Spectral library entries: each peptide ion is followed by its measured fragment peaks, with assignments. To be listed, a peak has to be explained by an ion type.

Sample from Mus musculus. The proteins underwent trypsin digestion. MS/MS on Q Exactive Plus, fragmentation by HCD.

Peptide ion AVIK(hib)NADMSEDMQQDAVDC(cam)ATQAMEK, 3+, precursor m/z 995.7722
101.071/190 imm. Q
104.053/420 imm. M
129.102/207 y1-H2O
130.086/164 y1-NH3
143.118/253 a2
147.112/241 y1
171.113/291 b2
186.087/121 internal NA
187.071/161 internal AD
199.071/115 internal SE-H2O
217.083/144 internal SE
219.080/190 internal MS
230.113/147 internal TQ
244.093/255 internal QD
247.075/159 internal DM
258.145/297 y2-H2O
260.107/180 internal MQ
276.065/128 internal DC(cam)
276.156/351 y2
284.197/131 b3
328.226/160 internal IK(hib)
329.184/209 internal K(hib)N
332.112/271 internal SED
375.133/155 internal DMQ
407.197/349 y3
442.267/177 internal IK(hib)N
463.149/148 internal DMSE
478.235/574 y4
498.332/215 b4
513.301/127 internal IK(hib)NA
515.247/176 internal K(hib)NAD
589.271/195 y5-NH3
606.298/256 y5
612.376/153 b5
666.387/137 b6-NH3
683.413/306 b6
707.342/436 y6
778.386/251 y7
798.445/305 b7
912.450/184 b8-NH3
1053.439/1000 y9
1152.503/417 y10
1223.533/338 y11
1260.578/273 b11
1338.568/261 y12
1466.643/119 y13
Certainty: good

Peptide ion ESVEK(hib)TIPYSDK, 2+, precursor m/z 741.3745
102.055/47 a1
129.103/55 y1-H2O
130.087/35 y1-NH3
136.076/30 imm. Y
147.113/90 y1
189.088/51 a2
199.072/141 b2-H2O
201.124/39 internal VE-CO
217.082/111 b2
229.119/46 internal VE
233.129/63 internal PY-CO
261.124/60 internal PY
262.142/53 y2
298.141/107 b3-H2O
316.150/33 b3
326.172/108 internal EK(hib)-H2O
344.183/66 internal EK(hib)
348.157/58 internal PYS
349.172/272 y3
443.250/23 internal VEK(hib)
445.230/30 internal EK(hib)T
463.183/106 internal PYSD
512.234/85 y4
591.280/99 y5-H2O
609.289/1000 y5
722.375/124 y6
823.423/149 y7
1037.553/96 y8
1148.580/23 y9-H2O
1166.593/80 y9
Certainty: good

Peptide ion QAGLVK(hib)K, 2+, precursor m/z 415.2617
129.103/535 y1-H2O
130.087/351 y1-NH3
147.113/487 y1
172.110/194 a2
182.093/215 b2-H2O
183.077/282 b2-NH3
200.103/59 b2
239.114/159 b3-H2O
242.151/57 internal AGL
270.182/56 internal GLV
343.235/275 y2-H2O
352.199/453 b4-H2O
353.184/56 b4-NH3
361.245/1000 y2
406.256/182 p-H2O^2
442.303/73 y3-H2O
451.267/254 b5-H2O
460.314/484 y3
573.399/53 y4
630.421/262 y5
701.456/59 y6
Certainty: good

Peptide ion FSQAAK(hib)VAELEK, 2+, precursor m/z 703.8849
101.071/511 imm. Q
102.055/57 imm. E
120.081/1000 imm. F
129.103/151 y1-H2O
130.086/97 y1-NH3
143.118/82 internal VA-CO
147.113/250 y1
171.113/96 internal VA
172.108/80 internal QA-CO
200.103/78 internal QA
201.088/71 internal AE
207.113/318 a2
216.099/233 internal SQ
217.098/94 b2-H2O
235.108/120 b2
243.135/78 internal EL
258.146/208 y2-H2O
271.140/80 internal QAA
276.157/229 y2
286.177/132 internal AK(hib)
286.214/82 internal K(hib)V-CO
287.136/142 internal SQA
300.158/127 internal VAE
314.173/71 internal AEL
314.209/69 internal K(hib)V
345.156/186 b3-H2O
357.213/216 internal AAK(hib)
363.166/99 b3
385.247/179 internal AK(hib)V
389.239/292 y3
413.244/69 internal VAEL
434.206/87 b4
456.283/111 internal AAK(hib)V
500.273/68 y4-H2O
514.286/86 y9-NH3^2
518.283/212 y4
577.829/148 y10-H2O^2
589.322/498 y5
688.391/519 y6
902.521/377 y7
973.563/448 y8
1044.596/405 y9
1155.632/74 y10-NH3
Certainty: good